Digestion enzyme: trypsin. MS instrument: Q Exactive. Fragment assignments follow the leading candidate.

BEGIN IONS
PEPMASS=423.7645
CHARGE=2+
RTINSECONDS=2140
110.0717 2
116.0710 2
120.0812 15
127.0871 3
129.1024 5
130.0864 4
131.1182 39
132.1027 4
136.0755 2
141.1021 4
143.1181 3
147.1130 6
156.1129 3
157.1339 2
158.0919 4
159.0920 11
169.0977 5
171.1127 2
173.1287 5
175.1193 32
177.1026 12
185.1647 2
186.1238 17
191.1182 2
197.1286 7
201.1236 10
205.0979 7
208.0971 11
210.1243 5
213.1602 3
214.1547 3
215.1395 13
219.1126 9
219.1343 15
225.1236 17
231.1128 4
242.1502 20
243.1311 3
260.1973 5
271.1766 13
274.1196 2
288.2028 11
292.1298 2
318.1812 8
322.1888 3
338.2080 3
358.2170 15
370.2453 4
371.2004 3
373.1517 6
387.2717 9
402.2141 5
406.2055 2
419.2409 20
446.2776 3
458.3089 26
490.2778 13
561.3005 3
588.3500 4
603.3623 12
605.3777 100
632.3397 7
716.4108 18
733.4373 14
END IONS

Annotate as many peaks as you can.
ion	m/z
y1	175.1193
y2	288.2028
y3	387.2717
y4	458.3089
y5	605.3777
y6	733.4373
b2	242.1502
y1-NH3	158.0919
y2-NH3	271.1766
y3-NH3	370.2453
y5-NH3	588.3500
y6-NH3	716.4108
b2-NH3	225.1236
a2	214.1547
AV-CO internal	143.1181
AV internal	171.1127
VL-CO internal	185.1647
FA-CO internal	191.1182
VL internal	213.1602
FA internal	219.1126
FAV internal	318.1812
F immonium	120.0812

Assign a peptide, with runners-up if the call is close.
LQFAVLR, 99%

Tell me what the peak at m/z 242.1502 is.
Peak at m/z 242.1502, assigned b2: the first 2 residues (LQ), charge 1+.